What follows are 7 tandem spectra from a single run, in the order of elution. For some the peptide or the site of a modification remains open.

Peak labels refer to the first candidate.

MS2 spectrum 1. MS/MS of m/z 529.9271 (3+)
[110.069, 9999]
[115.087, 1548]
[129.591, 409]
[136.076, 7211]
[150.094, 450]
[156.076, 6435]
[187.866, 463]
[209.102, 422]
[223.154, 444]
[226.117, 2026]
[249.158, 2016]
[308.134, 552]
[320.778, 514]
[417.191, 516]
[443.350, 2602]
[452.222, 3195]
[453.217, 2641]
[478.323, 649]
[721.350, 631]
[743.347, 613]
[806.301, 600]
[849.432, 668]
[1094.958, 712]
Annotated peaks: none made
Matches: not identified
Measured neutral mass: 1586.759 Da

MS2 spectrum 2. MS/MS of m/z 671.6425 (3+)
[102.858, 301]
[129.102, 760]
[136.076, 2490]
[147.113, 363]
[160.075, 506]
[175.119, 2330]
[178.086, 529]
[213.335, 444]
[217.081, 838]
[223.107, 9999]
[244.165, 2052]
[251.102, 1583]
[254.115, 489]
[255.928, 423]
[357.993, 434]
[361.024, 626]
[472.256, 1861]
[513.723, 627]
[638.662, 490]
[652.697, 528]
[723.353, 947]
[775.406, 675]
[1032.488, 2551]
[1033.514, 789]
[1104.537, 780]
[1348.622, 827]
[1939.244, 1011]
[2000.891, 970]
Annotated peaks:
y(1)+ 175.12
y(7)+ 775.41
y(15)++ 723.35
b(2)+ 251.10
a(2)+ 223.11
internal SE 217.08
imm Y 136.08
Matches:
- SYSETPSSAAGAEQSEAGKR (90%)
Measured neutral mass: 2011.906 Da

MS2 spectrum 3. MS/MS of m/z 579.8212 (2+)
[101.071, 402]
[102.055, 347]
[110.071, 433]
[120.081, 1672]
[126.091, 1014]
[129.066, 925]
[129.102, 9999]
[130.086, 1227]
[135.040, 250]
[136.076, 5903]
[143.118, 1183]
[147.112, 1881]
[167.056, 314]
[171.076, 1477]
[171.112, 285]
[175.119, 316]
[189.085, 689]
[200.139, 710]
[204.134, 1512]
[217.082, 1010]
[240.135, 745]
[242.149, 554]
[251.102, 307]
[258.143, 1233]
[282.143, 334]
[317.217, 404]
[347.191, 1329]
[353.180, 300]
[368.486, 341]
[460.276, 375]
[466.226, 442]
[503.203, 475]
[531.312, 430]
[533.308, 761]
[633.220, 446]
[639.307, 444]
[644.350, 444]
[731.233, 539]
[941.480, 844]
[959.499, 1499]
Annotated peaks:
y(1)+ 147.11
y(3)+ 347.19
y(4)+ 460.28
y(5)+ 531.31
y(9)+ 959.50
b(2)+ 200.14
y(1)-H2O+ 129.10
y(1)-NH3+ 130.09
y(2)-H2O+ 258.14
internal GLA 242.15
imm E 102.06
Matches:
- AKEEGLALAEK (90%)
Measured neutral mass: 1157.628 Da

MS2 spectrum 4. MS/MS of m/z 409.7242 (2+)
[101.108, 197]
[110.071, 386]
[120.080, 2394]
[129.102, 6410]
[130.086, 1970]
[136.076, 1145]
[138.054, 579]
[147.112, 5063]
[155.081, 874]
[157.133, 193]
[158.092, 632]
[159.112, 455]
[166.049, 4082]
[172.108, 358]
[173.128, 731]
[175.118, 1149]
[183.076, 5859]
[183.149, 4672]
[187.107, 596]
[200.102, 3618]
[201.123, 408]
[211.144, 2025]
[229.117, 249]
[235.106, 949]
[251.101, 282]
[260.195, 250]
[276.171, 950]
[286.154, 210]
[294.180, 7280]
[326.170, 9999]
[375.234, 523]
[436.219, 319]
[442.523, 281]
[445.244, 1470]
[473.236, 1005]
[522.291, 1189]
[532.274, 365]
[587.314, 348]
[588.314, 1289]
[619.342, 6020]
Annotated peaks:
y(1)+ 147.11
y(2)+ 294.18
y(4)+ 522.29
y(5)+ 619.34
b(2)+ 200.10
y(1)-H2O+ 129.10
y(1)-NH3+ 130.09
y(2)-H2O+ 276.17
b(2)-NH3+ 183.08
a(2)+ 172.11
internal PI-CO 183.15
internal ID-CO 201.12
internal PI 211.14
internal ID 229.12
internal PID 326.17
internal PIDF 473.24
imm K 101.11
imm F 120.08
Matches:
- AQPIDFK (75%)
Measured neutral mass: 817.434 Da

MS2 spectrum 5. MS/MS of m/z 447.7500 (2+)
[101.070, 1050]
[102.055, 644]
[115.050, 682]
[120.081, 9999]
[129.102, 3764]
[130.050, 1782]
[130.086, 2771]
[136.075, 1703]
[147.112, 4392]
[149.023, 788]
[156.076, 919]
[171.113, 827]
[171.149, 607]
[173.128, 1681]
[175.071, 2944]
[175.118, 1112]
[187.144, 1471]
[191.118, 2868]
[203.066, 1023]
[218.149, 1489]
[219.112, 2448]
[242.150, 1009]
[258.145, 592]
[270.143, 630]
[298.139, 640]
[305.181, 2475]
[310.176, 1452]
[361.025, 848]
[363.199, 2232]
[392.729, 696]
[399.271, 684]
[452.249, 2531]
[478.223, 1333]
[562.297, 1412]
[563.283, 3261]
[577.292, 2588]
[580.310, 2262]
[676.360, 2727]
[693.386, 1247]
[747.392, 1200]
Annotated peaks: none made
Matches: no confident match
Measured neutral mass: 893.485 Da

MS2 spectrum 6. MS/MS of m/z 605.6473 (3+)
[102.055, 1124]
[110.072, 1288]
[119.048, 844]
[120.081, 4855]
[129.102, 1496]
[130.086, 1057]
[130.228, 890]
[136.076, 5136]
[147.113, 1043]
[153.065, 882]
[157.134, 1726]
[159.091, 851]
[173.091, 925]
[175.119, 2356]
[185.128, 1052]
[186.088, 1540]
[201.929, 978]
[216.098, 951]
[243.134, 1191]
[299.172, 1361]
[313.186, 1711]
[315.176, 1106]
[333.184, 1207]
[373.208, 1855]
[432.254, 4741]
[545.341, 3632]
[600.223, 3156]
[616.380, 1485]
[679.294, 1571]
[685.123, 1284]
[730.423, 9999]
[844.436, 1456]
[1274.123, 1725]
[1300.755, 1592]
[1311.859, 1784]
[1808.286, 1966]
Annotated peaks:
y(1)+ 175.12
y(3)+ 333.18
y(4)+ 432.25
y(5)+ 545.34
y(6)+ 616.38
y(7)+ 730.42
b(6)+ 600.22
y(3)-H2O+ 315.18
internal AIN 299.17
internal ISTA 373.21
Matches:
- NPTDGDISTAINAIVSAR (90%)
Measured neutral mass: 1813.920 Da

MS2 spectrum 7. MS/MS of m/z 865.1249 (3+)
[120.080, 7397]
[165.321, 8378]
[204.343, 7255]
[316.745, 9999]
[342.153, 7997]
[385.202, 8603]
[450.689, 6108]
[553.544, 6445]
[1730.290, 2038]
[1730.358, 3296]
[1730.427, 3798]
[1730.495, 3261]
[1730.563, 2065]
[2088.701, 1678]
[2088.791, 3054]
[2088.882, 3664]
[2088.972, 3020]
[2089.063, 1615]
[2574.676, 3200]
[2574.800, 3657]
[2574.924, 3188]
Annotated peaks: none made
Matches: no confident match
Measured neutral mass: 2592.353 Da

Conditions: The sample: material: cell pellet. Digestion protease: trypsin. Mass spectrometer used: Q Exactive.